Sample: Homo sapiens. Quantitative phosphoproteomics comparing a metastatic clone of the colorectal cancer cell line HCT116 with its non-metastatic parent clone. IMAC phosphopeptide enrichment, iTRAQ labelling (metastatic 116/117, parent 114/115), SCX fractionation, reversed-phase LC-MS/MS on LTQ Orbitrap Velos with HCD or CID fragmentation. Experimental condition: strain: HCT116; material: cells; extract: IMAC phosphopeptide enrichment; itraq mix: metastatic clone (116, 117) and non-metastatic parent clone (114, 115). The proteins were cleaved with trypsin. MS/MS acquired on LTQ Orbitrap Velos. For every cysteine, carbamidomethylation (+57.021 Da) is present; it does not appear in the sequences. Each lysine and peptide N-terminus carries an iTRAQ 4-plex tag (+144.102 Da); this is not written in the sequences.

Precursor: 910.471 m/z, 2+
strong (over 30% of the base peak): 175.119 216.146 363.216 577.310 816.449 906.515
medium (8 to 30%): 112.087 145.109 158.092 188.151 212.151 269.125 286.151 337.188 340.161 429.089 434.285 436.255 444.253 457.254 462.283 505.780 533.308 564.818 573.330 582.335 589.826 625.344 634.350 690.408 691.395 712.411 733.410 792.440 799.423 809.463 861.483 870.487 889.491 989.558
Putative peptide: AFVDRT[Phospho]PPPAAVAQR
Est. probability: 0.99
Mods: phosphorylation on T6 | Formula: C75[13C]3H127N23[15N]O24P | Share of listed intensity explained: 80% | Bonds covered: 9 of 14 | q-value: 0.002 | Protein match: Tight junction-associated protein 1 (TJAP1, Q5JTD0) | Order taken from the database: P9-Q14
Assigned peaks: 112.087 is imm R-NH3, 145.109 is intact tag, 158.092 is y1-NH3+, 175.119 is y1+, 188.151 is a1+, 216.146 is b1+, 286.151 is y2-NH3+, 337.188 is PPAA internal, 363.216 is b2+, 434.285 is a3+, 436.255 is PPAAV internal, 457.254 is b7-H3PO4++, 462.283 is b3+, 505.780 is b8-H3PO4++, 533.308 is PPPAAV internal, 573.330 is y11-H3PO4++, 577.310 is b4+, 589.826 is b10-H3PO4++, 625.344 is b11-H3PO4++, 712.411 is y7+, 733.410 is b5+, 792.440 is y8-NH3+, 809.463 is y8+, 816.449 is b6-H3PO4+, 861.483 is parent-H3PO4++, 889.491 is y9-NH3+, 906.515 is y9+, 989.558 is y10-H3PO4+